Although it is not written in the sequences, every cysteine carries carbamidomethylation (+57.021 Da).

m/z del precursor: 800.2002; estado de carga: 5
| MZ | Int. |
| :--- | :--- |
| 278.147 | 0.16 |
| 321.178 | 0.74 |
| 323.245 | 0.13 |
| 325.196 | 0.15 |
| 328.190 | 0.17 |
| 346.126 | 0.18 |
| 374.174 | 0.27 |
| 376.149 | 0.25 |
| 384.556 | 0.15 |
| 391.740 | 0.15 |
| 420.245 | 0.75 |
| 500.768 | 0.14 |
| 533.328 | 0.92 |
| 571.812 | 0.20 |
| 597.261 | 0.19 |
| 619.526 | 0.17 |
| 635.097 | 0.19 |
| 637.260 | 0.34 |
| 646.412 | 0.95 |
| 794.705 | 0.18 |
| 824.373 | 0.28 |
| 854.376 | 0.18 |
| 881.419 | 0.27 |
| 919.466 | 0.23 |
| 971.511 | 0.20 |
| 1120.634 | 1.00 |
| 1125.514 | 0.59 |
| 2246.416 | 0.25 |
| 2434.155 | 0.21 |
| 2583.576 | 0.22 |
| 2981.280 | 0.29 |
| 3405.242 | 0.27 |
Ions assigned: 321.18 = y3, 420.25 = y4, 533.33 = y5, 646.41 = y6, 1120.63 = y10, 824.37 = b14++, 346.13 = internal-SEE, 376.15 = internal-PYD
Possible identities:
- SISHNLHDLGHFCEIISSISEENKEPYDVILVSSK: 60%
Precursor neutral mass: 3995.965 Da

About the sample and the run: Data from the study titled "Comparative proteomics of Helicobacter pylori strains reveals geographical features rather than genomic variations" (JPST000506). Sample conditions: organism: Helicobacter pylori. Enzymatic digestion was performed using trypsin.